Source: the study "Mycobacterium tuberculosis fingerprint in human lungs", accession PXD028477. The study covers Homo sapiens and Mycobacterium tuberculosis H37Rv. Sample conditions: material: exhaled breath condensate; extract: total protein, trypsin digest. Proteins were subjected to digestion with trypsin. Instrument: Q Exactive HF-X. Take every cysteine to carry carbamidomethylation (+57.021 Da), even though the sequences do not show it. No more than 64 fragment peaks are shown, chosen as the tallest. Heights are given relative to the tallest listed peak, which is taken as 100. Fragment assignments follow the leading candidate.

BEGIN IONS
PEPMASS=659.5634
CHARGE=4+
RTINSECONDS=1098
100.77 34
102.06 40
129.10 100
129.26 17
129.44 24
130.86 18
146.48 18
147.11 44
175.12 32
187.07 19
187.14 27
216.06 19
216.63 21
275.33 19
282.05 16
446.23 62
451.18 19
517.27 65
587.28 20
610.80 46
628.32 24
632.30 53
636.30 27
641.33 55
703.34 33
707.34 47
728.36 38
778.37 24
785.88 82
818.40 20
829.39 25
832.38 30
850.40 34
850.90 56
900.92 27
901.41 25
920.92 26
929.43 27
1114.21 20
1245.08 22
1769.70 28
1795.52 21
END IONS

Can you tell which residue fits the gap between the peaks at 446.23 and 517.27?
Gap of 71.04 observed, consistent with residue mass 71.04 for alanine (A).

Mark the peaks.
147.11 y1+ +K, 446.23 y5+, 517.27 y6+ +A, 632.30 y7+ +D, 703.34 y8+ +A, 832.38 y9+ +E, 628.32 y13++, 728.36 y15++ +AE, 785.88 y16++ +D, 850.40 y17++ +E, 900.92 y18++ +T, 929.43 y19++ +G, 636.30 b6+, 707.34 b7+ +A, 778.37 b8+ +A, 129.10 y1-H2O+, 920.92 y19-NH3++, 187.07 EG internal, 102.06 imm E, 850.90 y17++ isotope

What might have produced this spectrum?
KYSEGAAAGTEDAERAPVEADAGGGQK
ID confidence: 0.99

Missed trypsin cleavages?
Missed sites: 2, after K1 and R15.

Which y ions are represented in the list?
y1, y5, y6, y7, y8, y9, y13, y15, y16, y17, y18 and y19.

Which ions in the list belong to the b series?
b6, b7 and b8.

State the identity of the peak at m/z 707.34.
m/z 707.34 corresponds to b7+, i.e. the first 7 residues (KYSEGAA), charge 1+.